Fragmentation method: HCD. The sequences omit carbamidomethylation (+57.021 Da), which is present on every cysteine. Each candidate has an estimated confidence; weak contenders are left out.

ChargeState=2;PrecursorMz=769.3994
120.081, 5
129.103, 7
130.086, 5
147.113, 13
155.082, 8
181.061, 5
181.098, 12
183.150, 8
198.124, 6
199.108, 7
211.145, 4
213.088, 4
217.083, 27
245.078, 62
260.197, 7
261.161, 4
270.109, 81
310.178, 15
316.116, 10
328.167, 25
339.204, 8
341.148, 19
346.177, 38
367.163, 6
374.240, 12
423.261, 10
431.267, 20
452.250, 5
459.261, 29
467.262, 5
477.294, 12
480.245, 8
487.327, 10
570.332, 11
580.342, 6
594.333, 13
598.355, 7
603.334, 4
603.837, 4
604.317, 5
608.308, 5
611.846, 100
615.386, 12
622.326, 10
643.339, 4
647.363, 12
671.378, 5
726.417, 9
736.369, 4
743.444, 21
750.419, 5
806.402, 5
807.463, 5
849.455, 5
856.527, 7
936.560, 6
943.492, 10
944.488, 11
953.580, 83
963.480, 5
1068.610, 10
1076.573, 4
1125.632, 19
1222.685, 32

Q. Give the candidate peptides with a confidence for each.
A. DEAPGDPIQQLNLK, 0.99

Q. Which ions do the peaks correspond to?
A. y1+ 147.113, y2+ 260.197, y3+ 374.240, y4+ 487.327, y5+ 615.386, y6+ 743.444, y7+ 856.527, y8+ 953.580, y8++ 477.294, y9+ 1068.610, y10+ 1125.632, y11+ 1222.685, y11++ 611.846, y12++ 647.363, b2+ 245.078, b3+ 316.116, y1-H2O+ 129.103, y1-NH3+ 130.086, y5-NH3+ 598.355, y6-NH3+ 726.417, y8-NH3+ 936.560, y11-NH3++ 603.334, a2+ 217.083, int(PG) 155.082, int(PI-CO) 183.150, int(PI) 211.145, int(DP) 213.088, int(PGD) 270.109, int(PIQ) 339.204, int(APGD) 341.148, int(PGDP) 367.163, int(PIQQ) 467.262, int(PGDPI) 480.245, int(PGDPIQ) 608.308, y11-NH3++ isotope 603.837

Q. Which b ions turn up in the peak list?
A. b2 and b3.

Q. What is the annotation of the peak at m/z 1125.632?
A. Ion y10+ is the peak at m/z 1125.632: the last 10 residues (GDPIQQLNLK), charge 1+.

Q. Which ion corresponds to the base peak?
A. m/z 611.846 corresponds to y11++, i.e. the last 11 residues (PGDPIQQLNLK), charge 2+.